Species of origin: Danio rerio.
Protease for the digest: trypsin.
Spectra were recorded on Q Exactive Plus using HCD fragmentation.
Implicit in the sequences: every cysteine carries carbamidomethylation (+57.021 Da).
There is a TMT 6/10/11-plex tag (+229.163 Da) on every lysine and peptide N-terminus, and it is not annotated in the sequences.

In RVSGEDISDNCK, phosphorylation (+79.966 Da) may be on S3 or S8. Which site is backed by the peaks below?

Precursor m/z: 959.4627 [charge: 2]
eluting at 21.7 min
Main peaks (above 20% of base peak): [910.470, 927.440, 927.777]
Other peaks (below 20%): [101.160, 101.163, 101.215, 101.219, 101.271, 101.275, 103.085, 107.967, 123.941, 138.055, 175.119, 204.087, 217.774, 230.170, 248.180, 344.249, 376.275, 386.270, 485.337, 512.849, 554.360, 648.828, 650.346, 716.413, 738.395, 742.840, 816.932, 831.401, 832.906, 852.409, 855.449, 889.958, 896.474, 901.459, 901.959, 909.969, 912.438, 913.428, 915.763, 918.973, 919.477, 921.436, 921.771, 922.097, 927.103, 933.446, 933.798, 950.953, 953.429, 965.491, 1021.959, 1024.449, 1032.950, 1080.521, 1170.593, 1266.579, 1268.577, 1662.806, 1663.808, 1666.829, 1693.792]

Agreement with y6+ at 965.491, y7+ at 1080.521 and y9+ at 1266.579 is found for S3 but not for S8. With the modification at S3, the peptide reads RVS[Phospho]GEDISDNCK.

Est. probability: 0.99
Peak annotations: y1+ = 376.275 | y3+ = 650.346 | y5+ = 852.409 | y6+ = 965.491 | y7+ = 1080.521 | y9+ = 1266.579 | b1+ = 386.270 | b2+ = 485.337 | b6+ = 953.429 | b9+ = 1268.577 | b3-H3PO4+ = 554.360 | b6-H3PO4+ = 855.449 | b9-H3PO4+ = 1170.593 | precursor-H3PO4++ = 910.470 | precursor-NH3++ = 950.953 | whole tag = 230.170